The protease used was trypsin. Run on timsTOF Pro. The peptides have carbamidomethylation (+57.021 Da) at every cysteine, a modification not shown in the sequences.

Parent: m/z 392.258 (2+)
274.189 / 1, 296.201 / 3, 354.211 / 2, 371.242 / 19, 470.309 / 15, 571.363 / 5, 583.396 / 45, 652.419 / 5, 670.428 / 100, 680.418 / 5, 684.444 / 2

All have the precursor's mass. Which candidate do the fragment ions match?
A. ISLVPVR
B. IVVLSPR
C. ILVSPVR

A, peptide ISLVPVR.

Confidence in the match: 0.98
Annotation: {"y2": 274.189, "b3-H2O": 296.201, "y3": 371.242, "y4": 470.309, "y5": 583.396, "y6-H2O": 652.419, "y6": 670.428}